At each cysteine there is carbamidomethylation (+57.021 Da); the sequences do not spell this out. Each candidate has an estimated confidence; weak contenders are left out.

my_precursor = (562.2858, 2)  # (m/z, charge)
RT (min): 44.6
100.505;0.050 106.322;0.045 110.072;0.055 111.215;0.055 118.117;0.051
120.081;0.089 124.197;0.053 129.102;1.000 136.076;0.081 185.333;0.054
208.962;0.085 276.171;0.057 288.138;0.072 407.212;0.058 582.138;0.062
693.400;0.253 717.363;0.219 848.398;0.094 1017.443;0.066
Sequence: FKMPDMNIK
Certainty: probable, 90%
Other candidates: nothing close
PTMs: none; Calculated mass: 1122.5566 Da; Explained intensity: 61%; Protein: Neuroblast differentiation-associated protein AHNAK (AHNAK, Q09666); Residues: 3531-3539; Protein's organism: Homo sapiens; Measured neutral mass: 1122.557 Da; Residues the ladder does not order: F1-K2, P4-K9
Annotation:
- 717.363: y6
- 848.398: y7
- 276.171: b2
- 407.212: b3
- 129.102: y1-H2O
- 120.081: imm(F)

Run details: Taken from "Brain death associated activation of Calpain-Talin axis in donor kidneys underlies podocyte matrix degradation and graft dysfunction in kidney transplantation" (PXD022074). Sampled organism(s): Homo sapiens. Experimental condition: run type: fraction series; material: kidney cortex biopsy, pooled; fraction: gel slice 03. Cleaved with trypsin. Tandem mass spectra were obtained on Q Exactive HF.